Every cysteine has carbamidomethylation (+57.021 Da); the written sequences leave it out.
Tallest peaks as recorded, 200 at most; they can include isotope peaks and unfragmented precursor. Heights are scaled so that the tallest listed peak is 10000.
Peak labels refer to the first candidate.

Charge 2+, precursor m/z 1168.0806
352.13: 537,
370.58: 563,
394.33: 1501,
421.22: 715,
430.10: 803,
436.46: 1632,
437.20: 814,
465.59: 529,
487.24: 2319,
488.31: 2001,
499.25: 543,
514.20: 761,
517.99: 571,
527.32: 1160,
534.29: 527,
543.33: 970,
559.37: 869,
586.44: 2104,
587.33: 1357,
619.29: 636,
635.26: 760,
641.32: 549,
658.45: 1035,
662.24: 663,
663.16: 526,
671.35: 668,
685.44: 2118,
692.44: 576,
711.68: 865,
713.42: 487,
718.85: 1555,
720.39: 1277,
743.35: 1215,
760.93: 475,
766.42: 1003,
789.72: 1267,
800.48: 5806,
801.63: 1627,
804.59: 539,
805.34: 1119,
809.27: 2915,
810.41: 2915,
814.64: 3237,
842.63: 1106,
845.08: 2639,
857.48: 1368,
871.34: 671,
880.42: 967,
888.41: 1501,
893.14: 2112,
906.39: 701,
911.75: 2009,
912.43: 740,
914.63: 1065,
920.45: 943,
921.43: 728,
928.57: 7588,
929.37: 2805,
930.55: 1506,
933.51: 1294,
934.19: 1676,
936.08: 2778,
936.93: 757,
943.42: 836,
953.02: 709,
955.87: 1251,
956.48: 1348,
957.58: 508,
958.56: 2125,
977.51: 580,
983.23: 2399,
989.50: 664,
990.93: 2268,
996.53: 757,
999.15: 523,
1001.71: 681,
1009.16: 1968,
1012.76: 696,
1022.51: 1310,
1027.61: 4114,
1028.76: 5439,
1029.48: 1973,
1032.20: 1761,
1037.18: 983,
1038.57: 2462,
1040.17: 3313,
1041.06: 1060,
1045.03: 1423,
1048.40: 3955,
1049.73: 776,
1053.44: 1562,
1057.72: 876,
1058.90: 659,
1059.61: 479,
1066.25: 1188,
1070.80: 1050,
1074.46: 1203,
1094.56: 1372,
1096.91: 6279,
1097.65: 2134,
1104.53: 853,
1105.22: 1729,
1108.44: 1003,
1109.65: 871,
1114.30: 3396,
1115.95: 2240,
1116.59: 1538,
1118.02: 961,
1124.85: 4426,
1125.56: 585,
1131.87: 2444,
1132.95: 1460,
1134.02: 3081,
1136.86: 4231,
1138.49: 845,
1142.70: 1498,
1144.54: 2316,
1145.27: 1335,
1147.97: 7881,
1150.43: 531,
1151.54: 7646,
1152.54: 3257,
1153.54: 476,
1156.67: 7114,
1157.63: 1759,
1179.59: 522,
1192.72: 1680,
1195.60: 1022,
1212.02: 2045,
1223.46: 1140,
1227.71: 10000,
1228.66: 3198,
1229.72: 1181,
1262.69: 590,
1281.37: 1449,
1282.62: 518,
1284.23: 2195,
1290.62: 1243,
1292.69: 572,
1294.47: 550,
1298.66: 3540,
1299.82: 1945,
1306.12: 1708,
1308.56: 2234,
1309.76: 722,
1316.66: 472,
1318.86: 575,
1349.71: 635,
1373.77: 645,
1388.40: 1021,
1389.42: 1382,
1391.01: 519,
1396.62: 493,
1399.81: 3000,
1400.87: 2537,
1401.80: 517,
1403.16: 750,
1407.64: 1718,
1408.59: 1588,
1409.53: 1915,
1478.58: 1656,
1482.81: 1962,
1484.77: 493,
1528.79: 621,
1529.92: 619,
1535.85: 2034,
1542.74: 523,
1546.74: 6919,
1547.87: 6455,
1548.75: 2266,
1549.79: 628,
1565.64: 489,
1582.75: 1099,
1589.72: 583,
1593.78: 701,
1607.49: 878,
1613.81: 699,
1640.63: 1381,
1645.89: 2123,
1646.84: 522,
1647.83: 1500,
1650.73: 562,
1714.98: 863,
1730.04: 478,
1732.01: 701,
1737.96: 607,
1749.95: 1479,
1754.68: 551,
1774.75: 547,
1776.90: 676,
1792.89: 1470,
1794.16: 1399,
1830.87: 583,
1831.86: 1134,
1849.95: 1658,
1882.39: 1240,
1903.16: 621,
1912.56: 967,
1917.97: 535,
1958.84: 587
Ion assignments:
| m/z | ion |
|---|---|
| 487.24 | y4 |
| 586.44 | y5 +V |
| 685.44 | y6 +V |
| 800.48 | y7 +D |
| 928.57 | y8 +Q |
| 1027.61 | y9 +V |
| 1156.67 | y10 +E |
| 1227.71 | y11 +A |
| 1298.66 | y12 +A |
| 1399.81 | y13 +T |
| 1546.74 | y14 +M(ox) |
| 1645.89 | y15 +V |
| 1792.89 | y16 +F |
| 983.23 | y18^2 +GD |
| 1096.91 | y20^2 +IN(deam) |
| 543.33 | b6 |
| 1108.44 | b11 |
| 1179.59 | b12 +A |
| 1308.56 | b13 +E |
| 1407.64 | b14 +V |
| 1535.85 | b15 +Q |
| 1650.73 | b16 +D |
| 1749.95 | b17 +V |
| 1528.79 | y14-H2O |
| 1290.62 | b13-H2O |
| 1830.87 | b18-H2O |
| 1831.86 | b18-NH3 |
| 1958.84 | b19-H2O |
| 801.63 | y7 M+1 |
| 1157.63 | y10 M+1 |
| 1228.66 | y11 M+1 |
| 1299.82 | y12 M+1 |
| 1400.87 | y13 M+1 |
| 1408.59 | b14 M+1 |
| 1529.92 | y14-H2O M+1 |
| 1547.87 | y14 M+1 |
| 1646.84 | y15 M+1 |
Putative IDs: {"AAIN(deam)GDFVM(ox)TAAEVQDVVQALR": "very likely"}
Modified residues: deamidation on N4 and oxidation on M9
Monoisotopic mass: 2334.1526 Da
Precursor error: -2.5 ppm
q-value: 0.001
Neutral mass: 2334.147 Da

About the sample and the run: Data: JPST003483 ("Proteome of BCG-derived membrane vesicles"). Organism of origin: Mycobacterium tuberculosis variant bovis BCG. Conditions of this sample: strain: BCG; material: membrane vesicles; extract: SDS-PAGE in-gel tryptic digest. Digest: trypsin. Recorded on LTQ Orbitrap Velos Pro. The fragment scans are low resolution (about ±0.5 m/z).